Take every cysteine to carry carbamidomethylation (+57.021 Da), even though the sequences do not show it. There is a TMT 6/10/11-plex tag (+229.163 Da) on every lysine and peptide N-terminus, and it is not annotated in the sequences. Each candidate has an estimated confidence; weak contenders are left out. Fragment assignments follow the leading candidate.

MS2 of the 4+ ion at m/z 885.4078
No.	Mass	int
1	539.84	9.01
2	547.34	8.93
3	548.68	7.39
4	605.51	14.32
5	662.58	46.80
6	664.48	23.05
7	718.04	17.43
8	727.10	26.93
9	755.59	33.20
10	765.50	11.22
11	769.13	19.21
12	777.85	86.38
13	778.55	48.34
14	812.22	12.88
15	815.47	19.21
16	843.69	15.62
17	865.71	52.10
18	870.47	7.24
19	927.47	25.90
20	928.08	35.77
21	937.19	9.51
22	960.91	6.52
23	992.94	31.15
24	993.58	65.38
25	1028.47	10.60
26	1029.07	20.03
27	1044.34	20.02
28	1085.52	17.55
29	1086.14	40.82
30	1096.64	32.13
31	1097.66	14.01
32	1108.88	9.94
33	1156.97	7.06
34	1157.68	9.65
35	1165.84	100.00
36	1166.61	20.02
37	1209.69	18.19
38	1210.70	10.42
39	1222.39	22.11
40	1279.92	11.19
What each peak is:
547.34 → y5
662.58 → y18+++ or y12++
664.48 → b4
727.10 → y13++
755.59 → y14++
765.50 → b5
812.22 → y15++
815.47 → y22+++
843.69 → b13++ or y8-NH3
927.47 → y17++
992.94 → y18++
1028.47 → y19++
1044.34 → b17++
1085.52 → y20++
1096.64 → b8
1097.66 → b8 isotope
1108.88 → b18++
1165.84 → y21++
1209.69 → b9
1210.70 → b9 isotope
1222.39 → y22++
1279.92 → y23++
Putative IDs:
* FSSITDTDICNAMACLGEPDHNEALSVDAR: 0.90
Calculated mass: 3537.6013 Da
Explained intensity: 52%
Bond coverage: 14 of 29
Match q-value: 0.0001
Organism: Homo sapiens
Neutral mass: 3537.602 Da
Stretches of unproven order: F1-I4, D6-T7, A14-C15, P19-L25, S26-R30

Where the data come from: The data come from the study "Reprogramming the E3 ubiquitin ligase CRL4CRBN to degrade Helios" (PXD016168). Taxonomy: Homo sapiens. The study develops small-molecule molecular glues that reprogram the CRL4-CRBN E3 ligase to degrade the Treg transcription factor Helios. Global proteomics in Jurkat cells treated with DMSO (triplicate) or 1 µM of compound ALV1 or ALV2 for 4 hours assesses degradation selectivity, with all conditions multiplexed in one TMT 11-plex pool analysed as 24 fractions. Recorded for this sample: run type: fraction series; strain: Jurkat; material: cells; health: T-cell acute lymphoblastic leukemia cell line; time: 4 hours; tmt channels: vehicle (DMSO) x3, ALV1 1 µM, ALV2 1 µM; fraction: 14. Proteolytic enzyme: trypsin. For these measurements the instrument was Orbitrap Fusion Lumos and fragmentation was done by CID. Fragment masses are of low resolution, good to about 0.5 m/z.